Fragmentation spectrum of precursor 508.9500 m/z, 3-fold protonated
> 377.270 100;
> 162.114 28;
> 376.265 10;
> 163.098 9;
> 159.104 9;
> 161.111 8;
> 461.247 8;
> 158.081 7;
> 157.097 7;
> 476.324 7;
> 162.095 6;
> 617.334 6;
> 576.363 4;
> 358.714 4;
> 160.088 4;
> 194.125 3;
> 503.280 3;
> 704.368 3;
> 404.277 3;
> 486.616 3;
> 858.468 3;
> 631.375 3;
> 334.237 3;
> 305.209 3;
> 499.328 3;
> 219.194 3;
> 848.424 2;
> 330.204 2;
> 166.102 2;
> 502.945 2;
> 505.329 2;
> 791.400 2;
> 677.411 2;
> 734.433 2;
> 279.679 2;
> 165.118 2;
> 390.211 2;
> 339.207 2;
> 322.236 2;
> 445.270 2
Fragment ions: 461.25: y4, 617.33: y6, 576.36: b3, 503.28: precursor-NH3+++, 704.37: y7, 404.28: b1, 848.42: y9, 502.95: precursor-H2O+++, 505.33: b2, 791.40: y8, 677.41: b4, 734.43: b5, 390.21: y3
Leading candidate: (itraq8)-VTATGSSGVAQSR
Certainty: high, 90%
Modified residues: an iTRAQ 8-plex tag on the N-terminus; Molecular formula: C55[13C]7H109N20[15N]O23; Theoretical neutral mass: 1523.8210 Da; Mass error: +4.7 ppm; Explained intensity: 15%; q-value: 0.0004; From protein: Gfo/Idh/MocA-like oxidoreductase N-terminal domain-containing protein (PHATR_46694, B5Y3H3); Residues: 242-254; Species: Phaeodactylum tricornutum; Neutral mass: 1523.828 Da

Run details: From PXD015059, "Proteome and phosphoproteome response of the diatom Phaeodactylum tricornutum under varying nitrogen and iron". The sample is from Phaeodactylum tricornutum. Digested with trypsin. Measured on LTQ Orbitrap Velos.